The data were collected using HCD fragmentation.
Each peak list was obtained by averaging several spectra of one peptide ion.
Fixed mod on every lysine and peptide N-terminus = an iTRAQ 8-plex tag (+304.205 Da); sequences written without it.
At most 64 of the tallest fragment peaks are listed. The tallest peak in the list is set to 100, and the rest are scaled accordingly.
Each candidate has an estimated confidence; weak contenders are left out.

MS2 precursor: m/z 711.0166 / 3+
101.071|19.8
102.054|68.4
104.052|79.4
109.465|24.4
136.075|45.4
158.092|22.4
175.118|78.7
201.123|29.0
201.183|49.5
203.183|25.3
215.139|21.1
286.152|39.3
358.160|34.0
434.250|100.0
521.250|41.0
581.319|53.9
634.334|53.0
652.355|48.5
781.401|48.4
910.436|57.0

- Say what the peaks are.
  175.118 [y1], 521.250 [y4], 634.334 [y5], 434.250 [b1], 581.319 [b2], 652.355 [b3], 781.401 [b4], 910.436 [b5], 158.092 [y1-NH3], 286.152 [y2-NH3], 201.123 [internal IS], 358.160 [internal LED], 101.071 [Q immonium], 102.054 [E immonium], 104.052 [M immonium]

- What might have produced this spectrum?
  - EFAEEMVLEDISMQR, near certain

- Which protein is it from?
  V-type proton ATPase subunit D (VHA-D, Q9XGM1), residues 224 to 238.

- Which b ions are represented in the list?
  b1, b2, b3, b4 and b5.